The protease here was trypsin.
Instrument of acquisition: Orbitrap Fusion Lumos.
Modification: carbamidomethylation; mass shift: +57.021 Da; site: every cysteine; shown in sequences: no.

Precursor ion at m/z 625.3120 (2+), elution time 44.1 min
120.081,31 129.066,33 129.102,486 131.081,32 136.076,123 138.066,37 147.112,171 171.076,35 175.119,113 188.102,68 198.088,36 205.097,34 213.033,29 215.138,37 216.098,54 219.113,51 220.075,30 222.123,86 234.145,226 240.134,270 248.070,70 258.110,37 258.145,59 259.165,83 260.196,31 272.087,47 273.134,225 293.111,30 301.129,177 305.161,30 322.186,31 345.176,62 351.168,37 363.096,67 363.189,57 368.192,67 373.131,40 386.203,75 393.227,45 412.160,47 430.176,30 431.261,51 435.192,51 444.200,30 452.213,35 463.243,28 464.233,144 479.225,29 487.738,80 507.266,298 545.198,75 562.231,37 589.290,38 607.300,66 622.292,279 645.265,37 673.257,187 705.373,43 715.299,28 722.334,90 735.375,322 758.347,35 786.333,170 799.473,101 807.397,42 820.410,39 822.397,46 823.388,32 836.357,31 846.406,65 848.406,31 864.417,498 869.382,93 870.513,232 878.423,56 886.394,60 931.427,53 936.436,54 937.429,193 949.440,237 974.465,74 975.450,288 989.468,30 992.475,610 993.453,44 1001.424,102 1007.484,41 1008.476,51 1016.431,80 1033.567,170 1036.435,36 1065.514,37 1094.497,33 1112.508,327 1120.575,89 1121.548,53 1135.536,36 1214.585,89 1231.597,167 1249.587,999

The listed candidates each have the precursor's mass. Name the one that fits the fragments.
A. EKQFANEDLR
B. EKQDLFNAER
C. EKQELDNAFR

C (EKQELDNAFR).

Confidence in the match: firm, 99%
Peak assignments:
120.081 → imm. F
175.119 → y1
240.134 → b2-H2O
258.145 → b2
305.161 → y2-NH3
322.186 → y2
368.192 → y6²⁺
386.203 → b3
393.227 → y3
487.738 → y8-H2O²⁺
507.266 → y4
622.292 → y5
735.375 → y6
846.406 → y7-H2O
864.417 → y7
974.465 → y8-H2O
975.450 → y8-NH3
992.475 → y8
1120.575 → y9
Looks chimeric with: HYEDQLTESK (2+), giving y1 147.112, y2 234.145, b2 301.129, y3 363.189, y4 464.233, b4 545.198, b5 673.257, y6 705.373, y8 949.440, b8 1016.431, y9 1112.508